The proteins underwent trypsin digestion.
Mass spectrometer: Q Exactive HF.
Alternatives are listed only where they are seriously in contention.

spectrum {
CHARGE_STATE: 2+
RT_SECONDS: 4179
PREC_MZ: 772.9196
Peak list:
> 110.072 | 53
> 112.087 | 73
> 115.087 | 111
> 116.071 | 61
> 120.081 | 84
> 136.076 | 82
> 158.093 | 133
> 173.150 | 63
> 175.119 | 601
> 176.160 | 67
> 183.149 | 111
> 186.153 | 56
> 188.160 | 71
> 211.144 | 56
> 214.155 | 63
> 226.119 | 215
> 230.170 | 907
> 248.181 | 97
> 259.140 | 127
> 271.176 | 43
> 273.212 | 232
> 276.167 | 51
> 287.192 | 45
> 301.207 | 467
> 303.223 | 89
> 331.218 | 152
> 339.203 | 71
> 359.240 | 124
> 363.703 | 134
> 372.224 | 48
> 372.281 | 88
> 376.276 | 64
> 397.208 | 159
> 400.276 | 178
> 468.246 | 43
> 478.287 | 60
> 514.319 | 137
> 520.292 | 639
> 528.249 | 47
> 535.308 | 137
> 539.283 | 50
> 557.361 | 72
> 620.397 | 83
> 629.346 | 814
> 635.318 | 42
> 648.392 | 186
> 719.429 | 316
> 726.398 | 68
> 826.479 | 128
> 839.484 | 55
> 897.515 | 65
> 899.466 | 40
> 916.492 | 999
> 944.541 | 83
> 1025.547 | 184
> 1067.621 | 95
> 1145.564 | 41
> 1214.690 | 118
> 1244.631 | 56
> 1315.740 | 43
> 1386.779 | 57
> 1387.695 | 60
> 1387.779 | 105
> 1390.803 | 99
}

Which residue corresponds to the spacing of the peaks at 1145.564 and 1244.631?
A difference of 99.067 is observed; it matches valine (V), residue mass 99.068.

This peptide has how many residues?
Residue count: 12.

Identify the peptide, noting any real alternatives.
[TMT6plex]-AVNDPIADMLTR [very high, 99%]

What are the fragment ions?
112.087 = R-NH3 immonium, 158.093 = y1-NH3+, 175.119 = y1+, 183.149 = int PI-CO, 211.144 = int PI, 230.170 = tag ion, 259.140 = y2-NH3+, 273.212 = a1+, 276.167 = y2+, 301.207 = b1+, 372.224 = y3-NH3+, 372.281 = a2+, 397.208 = int DPIA, 400.276 = b2+, 514.319 = b3+, 520.292 = y4+, 528.249 = int PIADM, 629.346 = b4+, 635.318 = y5+, 726.398 = b5+, 839.484 = b6+, 899.466 = y8-NH3+, 916.492 = y8+, 1025.547 = b8+, 1145.564 = y10+, 1244.631 = y11+
Likely co-fragmented peptide: [TMT6plex]-TFGLAPQIEALR/2 at m/z 772.95, with 359.240 = y3+, 478.287 = b2+, 535.308 = b3+, 648.392 = b4+, 719.429 = b5+, 826.479 = y7+, 897.515 = y8+, 944.541 = b7+, 1067.621 = y10+, 1214.690 = y11+